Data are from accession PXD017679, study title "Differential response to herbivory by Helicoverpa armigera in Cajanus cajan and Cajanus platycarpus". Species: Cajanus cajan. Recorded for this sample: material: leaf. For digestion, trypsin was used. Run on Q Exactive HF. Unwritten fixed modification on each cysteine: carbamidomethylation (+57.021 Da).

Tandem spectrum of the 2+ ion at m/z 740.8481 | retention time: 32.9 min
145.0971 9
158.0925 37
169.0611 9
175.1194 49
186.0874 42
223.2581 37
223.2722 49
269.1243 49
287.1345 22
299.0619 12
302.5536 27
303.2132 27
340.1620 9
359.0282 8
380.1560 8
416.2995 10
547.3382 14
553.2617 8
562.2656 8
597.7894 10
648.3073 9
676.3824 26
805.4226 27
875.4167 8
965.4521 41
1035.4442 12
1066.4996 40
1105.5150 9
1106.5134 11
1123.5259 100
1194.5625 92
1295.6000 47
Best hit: NATAGTCEEMIKR
Confidence in the match: 0.99
Mods: only the fixed ones
Molecular formula: C58H101N19O22S2
Share of listed intensity explained: 80%
Backbone bonds with an ion: 11 of 12
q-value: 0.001
Precursor neutral mass: 1479.682 Da
Cleavage: one end was not made by the enzyme
Marked peaks:
* 158.09 = a2
* 169.06 = b2-NH3
* 175.12 = y1
* 186.09 = b2
* 269.12 = b3-H2O
* 287.13 = b3
* 303.21 = y2
* 340.16 = b4-H2O
* 416.30 = y3
* 547.34 = y4
* 553.26 = y9-H2O²⁺
* 562.27 = y9²⁺
* 597.79 = y10²⁺
* 648.31 = y11²⁺
* 676.38 = y5
* 805.42 = y6
* 965.45 = y7
* 1066.50 = y8
* 1105.52 = y9-H2O
* 1106.51 = y9-H2O+i
* 1123.53 = y9
* 1194.56 = y10
* 1295.60 = y11